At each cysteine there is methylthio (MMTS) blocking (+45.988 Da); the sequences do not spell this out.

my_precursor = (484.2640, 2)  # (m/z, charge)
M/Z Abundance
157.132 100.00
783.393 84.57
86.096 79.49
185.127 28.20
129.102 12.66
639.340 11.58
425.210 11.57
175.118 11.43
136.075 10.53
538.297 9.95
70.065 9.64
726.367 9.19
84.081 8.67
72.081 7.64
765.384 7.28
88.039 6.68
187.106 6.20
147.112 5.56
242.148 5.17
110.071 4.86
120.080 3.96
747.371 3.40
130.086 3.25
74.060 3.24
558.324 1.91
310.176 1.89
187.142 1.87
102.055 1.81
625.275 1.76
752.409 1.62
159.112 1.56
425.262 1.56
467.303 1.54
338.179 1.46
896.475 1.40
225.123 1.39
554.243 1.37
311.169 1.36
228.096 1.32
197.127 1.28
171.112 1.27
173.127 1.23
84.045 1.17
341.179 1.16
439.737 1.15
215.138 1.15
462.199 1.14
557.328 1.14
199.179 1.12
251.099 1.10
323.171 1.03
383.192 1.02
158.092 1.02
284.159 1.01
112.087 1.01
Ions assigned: 74.060 [imm. T], 86.096 [imm. L/I], 112.087 [imm. R-NH3], 136.075 [imm. Y], 157.132 [a2], 158.092 [y1-NH3], 171.112 [int. LG], 175.118 [y1], 185.127 [b2], 187.142 [int. TL-CO], 197.127 [int. TL-H2O], 215.138 [int. TL], 242.148 [b3], 251.099 [int. SY], 311.169 [b4-H2O], 338.179 [y2], 383.192 [y7-H2O++], 425.210 [y3], 439.737 [y8-H2O++], 538.297 [y4], 639.340 [y5], 726.367 [y6], 765.384 [y7-H2O], 783.393 [y7], 896.475 [y8]
Best candidate: ALGSTLSYR 0.99
Mods: none | Calculated mass: 966.5134 Da | Error: +0.0 ppm | Matched intensity: 80% | Backbone bonds with an ion: 8 of 8 | Species: Saccharomyces cerevisiae | Precursor neutral mass: 966.513 Da | Order not fixed by the main ion series: none

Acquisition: The analysed material came from Saccharomyces cerevisiae. The sample: material: whole cell lysate, affinity pulldown eluate; medium: YPD; time: mid-exponential phase. The protein sample was treated with trypsin for digestion. The measurements were made on Q Exactive.